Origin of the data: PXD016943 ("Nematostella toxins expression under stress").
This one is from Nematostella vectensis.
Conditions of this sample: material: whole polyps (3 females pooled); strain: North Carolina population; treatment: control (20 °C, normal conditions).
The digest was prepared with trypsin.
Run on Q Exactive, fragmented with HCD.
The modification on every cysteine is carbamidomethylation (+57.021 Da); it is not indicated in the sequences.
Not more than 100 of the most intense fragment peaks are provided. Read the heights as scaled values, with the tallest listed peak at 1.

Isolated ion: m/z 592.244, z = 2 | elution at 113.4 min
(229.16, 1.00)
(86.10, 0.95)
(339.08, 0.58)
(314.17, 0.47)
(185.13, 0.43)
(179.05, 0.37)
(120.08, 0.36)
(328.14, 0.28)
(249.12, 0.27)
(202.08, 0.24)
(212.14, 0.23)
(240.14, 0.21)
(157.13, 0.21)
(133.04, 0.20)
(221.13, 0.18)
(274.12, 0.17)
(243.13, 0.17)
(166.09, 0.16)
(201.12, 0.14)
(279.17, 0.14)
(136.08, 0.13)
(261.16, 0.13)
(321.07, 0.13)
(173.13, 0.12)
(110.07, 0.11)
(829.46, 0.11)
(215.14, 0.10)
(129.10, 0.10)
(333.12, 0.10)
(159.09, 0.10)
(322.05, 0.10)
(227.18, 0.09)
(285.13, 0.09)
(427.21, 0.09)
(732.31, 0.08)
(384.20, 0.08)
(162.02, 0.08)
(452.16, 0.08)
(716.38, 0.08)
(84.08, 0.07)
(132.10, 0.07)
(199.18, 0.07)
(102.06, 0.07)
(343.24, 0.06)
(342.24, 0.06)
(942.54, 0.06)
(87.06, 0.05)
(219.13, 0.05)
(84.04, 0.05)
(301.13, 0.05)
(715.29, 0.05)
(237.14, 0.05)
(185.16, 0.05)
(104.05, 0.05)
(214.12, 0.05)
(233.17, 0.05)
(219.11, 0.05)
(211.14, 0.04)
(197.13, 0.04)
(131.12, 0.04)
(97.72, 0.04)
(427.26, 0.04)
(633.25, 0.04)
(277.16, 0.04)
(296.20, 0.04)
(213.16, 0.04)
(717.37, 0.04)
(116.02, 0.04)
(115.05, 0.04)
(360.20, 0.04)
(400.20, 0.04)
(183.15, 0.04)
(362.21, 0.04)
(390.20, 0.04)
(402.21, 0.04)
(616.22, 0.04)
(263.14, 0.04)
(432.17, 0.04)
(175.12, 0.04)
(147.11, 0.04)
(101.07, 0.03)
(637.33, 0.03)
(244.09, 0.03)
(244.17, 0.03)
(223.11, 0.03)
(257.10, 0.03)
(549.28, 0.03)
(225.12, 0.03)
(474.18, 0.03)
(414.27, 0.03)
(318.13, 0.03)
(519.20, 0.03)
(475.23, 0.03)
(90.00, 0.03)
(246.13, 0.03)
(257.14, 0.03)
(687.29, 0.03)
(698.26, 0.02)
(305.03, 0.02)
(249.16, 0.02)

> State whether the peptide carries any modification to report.
No modification to report.

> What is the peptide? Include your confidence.
SNMWNVICC (very strong)

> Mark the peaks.
86.10 is imm L/I, 87.06 is imm N, 104.05 is imm M, 133.04 is imm C(cam), 159.09 is imm W, 179.05 is y(1), 202.08 is b(2), 321.07 is y(2)-H2O, 333.12 is b(3), 339.08 is y(2), 400.20 is int. WNV, 432.17 is int. NMW, 452.16 is y(3), 519.20 is b(4), 616.22 is b(5)-NH3, 633.25 is b(5), 715.29 is b(6)-NH3, 732.31 is b(6)

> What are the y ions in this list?
y1, y2 and y3.